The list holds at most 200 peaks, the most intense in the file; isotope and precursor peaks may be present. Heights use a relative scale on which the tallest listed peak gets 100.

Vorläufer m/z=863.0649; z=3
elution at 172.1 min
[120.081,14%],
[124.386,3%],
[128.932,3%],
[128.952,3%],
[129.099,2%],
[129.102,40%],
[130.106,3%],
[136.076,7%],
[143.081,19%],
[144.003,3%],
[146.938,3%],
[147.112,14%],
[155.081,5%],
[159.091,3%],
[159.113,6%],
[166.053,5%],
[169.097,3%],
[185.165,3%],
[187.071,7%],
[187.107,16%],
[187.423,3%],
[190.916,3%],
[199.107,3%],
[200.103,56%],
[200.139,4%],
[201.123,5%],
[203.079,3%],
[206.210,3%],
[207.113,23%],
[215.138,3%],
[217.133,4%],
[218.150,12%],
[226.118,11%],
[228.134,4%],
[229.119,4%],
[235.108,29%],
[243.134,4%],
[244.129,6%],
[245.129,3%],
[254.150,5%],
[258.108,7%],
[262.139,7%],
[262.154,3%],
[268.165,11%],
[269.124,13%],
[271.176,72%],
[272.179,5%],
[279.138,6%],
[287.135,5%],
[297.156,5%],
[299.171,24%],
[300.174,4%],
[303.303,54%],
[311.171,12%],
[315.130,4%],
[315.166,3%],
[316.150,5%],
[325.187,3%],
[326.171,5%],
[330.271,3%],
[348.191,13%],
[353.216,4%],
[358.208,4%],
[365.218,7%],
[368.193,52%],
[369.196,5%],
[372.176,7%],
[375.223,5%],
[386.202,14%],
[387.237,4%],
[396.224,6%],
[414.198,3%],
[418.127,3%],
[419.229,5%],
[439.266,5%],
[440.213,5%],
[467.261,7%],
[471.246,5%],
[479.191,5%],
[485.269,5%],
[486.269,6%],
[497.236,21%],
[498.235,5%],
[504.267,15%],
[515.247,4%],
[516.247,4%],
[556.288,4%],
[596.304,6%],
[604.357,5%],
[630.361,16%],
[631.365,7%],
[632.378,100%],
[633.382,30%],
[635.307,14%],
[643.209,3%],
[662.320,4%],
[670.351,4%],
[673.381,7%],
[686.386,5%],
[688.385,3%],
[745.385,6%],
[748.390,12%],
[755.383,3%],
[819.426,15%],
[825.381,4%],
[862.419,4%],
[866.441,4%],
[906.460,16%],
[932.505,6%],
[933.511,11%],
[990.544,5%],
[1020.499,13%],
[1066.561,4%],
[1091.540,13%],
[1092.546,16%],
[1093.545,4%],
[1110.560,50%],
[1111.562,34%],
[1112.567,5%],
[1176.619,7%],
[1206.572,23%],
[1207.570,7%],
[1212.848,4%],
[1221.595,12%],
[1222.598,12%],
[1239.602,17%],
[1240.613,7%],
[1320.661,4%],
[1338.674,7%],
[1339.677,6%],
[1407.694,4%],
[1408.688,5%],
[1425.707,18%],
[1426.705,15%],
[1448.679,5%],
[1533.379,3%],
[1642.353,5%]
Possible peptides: {"SFLADAGYGEQELDANSALMELDK": 0.99}
Chemical formula: C111H171N27O42S
Monoisotopic mass: 2586.1796 Da
Intensity explained: 25%
Source protein: Integrator complex subunit 7 (Ints7, Q7TQK1)
Location: 8-31
Organism: Mus musculus
Measured neutral mass: 2586.173 Da
Residues the ladder does not order: S1-F2, D5-G7, G9-Q11, E12-L13
Fragment ions: Imm-F 120.08; y1-H2O 129.10; y1-H2O isotope 130.11; Imm-Y 136.08; y1 147.11; a2 207.11; b2 235.11; y2-H2O 244.13; internal-ADA 258.11; y2 262.14; internal-GEQ 315.13; b3 348.19; y3 375.22; internal-NSAL 386.20; internal-LDAN 414.20; b4 419.23; y4 504.27; b5-H2O 516.25; y5 635.31; b7 662.32; y6 748.39; y7 819.43; b8 825.38; y8 906.46; y9 1020.50; y10 1091.54; y10 isotope 1092.55; y10 2nd isotope 1093.55; y11 1206.57; y11 isotope 1207.57; y13 1448.68

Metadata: The sample derives from Mus musculus. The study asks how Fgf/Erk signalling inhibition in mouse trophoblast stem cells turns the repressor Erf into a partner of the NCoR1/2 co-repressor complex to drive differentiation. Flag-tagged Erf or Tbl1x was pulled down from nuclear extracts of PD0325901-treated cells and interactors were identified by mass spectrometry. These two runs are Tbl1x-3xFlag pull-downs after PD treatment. Sample details: strain: TSGFP trophoblast stem cell line; material: trophoblast stem cells; genotype: Tbl1x-3xFlag overexpression; treatment: PD0325901; dose: 3 µM; extract: anti-FLAG co-immunoprecipitation of nuclear extract, on-bead digest; method: Q Exactive HF. Proteolysis was carried out with trypsin. Fragmented using HCD.